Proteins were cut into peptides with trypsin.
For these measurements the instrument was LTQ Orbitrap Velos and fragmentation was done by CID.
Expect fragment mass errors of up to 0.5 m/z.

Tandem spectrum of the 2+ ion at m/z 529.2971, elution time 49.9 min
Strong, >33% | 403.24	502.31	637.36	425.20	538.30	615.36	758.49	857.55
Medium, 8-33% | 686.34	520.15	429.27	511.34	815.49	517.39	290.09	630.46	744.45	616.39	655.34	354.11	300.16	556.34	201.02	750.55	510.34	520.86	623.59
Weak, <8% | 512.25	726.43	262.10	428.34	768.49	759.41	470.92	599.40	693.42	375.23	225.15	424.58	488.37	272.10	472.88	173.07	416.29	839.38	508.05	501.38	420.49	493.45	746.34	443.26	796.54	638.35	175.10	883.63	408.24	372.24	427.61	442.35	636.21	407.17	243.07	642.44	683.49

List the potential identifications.
ELEALVLDR
Confidence: very high, 99%

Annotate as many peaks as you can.
175.10 [y1], 225.15 [b2-H2O], 243.07 [b2], 272.10 [y2-H2O], 290.09 [y2], 354.11 [b3-H2O], 372.24 [b3], 403.24 [y3], 408.24 [y7 2+], 425.20 [b4-H2O], 443.26 [b4], 502.31 [y4], 520.15 [parent-H2O 2+], 538.30 [b5-H2O], 556.34 [b5], 615.36 [y5], 616.39 [y5 iso1], 637.36 [b6-H2O], 638.35 [b6-H2O iso1], 655.34 [b6], 686.34 [y6], 768.49 [b7], 815.49 [y7]

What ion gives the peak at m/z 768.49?
The peak at m/z 768.49 comes from b7, that is, the first 7 residues (ELEALVL), charge 1+.

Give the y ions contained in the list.
y1, y2, y3, y4, y5, y6 and y7.

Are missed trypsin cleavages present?
Missed cleavages: none.

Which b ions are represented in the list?
b2, b3, b4, b5, b6 and b7.